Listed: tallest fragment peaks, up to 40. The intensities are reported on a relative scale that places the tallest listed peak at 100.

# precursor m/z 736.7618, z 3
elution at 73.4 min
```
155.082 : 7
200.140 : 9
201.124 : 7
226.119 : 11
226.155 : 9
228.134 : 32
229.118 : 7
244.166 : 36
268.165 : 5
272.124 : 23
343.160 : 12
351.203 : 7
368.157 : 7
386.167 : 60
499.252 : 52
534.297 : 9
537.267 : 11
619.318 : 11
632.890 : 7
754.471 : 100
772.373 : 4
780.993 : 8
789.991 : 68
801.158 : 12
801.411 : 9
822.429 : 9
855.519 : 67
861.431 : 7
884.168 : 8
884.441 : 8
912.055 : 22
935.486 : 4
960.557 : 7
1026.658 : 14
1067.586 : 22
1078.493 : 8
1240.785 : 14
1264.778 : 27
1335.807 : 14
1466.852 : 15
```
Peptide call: [Carbamyl]-DLNLMAPGLTIQAVRVTKPK
Estimated probability: 90%
Mods: carbamylation on the N-terminus
Theoretical neutral mass: 2207.2460 Da
Precursor error: +7.9 ppm
Share of listed intensity explained: 71%
Cleavages seen: 7 of 19
From protein: Erlin-1 (ERLIN1, O75477)
Protein positions: 157-176
Measured neutral mass: 2207.264 Da
Residues the ladder does not order: D1-L2, P7-L9, T10-K18, P19-K20
Explained peaks: 155.082 [PG internal]; 200.140 [LN-CO internal]; 201.124 [VT internal]; 226.119 [APG internal]; 226.155 [y2-H2O]; 228.134 [LN internal]; 244.166 [y2]; 268.165 [PGL internal]; 272.124 [b2]; 368.157 [b3-H2O]; 386.167 [b3]; 499.252 [b4]; 754.471 [y14++]; 780.993 [y15-H2O++]; 789.991 [y15++]; 855.519 [y16++]; 912.055 [y17++]; 960.557 [y18-NH3++]; 1240.785 [y11]

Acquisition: Biological source: Homo sapiens. The digestion used trypsin. Frag. method: HCD.